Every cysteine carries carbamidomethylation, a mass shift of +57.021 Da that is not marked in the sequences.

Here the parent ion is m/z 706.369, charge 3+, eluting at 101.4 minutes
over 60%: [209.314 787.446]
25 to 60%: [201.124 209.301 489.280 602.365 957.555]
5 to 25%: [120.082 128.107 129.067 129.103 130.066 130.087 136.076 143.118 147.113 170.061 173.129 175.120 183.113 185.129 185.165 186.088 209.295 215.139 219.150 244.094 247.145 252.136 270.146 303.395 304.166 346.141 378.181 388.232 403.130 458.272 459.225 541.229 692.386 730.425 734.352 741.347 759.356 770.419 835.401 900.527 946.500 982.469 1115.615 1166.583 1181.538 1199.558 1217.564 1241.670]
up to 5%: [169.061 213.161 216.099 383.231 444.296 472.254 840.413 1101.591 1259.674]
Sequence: VTSLGGDEVGSGTGIGQITGGVR (confident)
PTMs: none
Source protein: Mitochondrial-processing peptidase subunit alpha (Mppa, Q7K3W2)
Taxon: Drosophila melanogaster
Observed mass: 2116.085 Da
Annotated peaks: [(175.12, "y1"), (388.23, "y4"), (489.28, "y5"), (602.37, "y6"), (730.43, "y7"), (787.45, "y8"), (900.53, "y9"), (957.56, "y10"), (1115.62, "y12"), (1259.67, "y14"), (201.12, "b2"), (759.36, "b8"), (1217.56, "b14"), (472.25, "y5-NH3"), (770.42, "y8-NH3"), (1241.67, "y14-H2O"), (183.11, "b2-H2O"), (270.15, "b3-H2O"), (383.23, "b4-H2O"), (741.35, "b8-H2O"), (840.41, "b9-H2O"), (1199.56, "b14-H2O"), (173.13, "a2"), (186.09, "int GQ"), (215.14, "int IT"), (216.10, "int GTG")]

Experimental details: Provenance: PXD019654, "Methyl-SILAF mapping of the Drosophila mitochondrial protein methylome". Species of origin: Drosophila melanogaster. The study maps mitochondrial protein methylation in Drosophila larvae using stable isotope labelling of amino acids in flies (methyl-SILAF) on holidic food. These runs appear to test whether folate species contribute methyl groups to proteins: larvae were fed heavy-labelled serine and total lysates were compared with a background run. The digest was prepared with trypsin. The peptide ions were fragmented by HCD.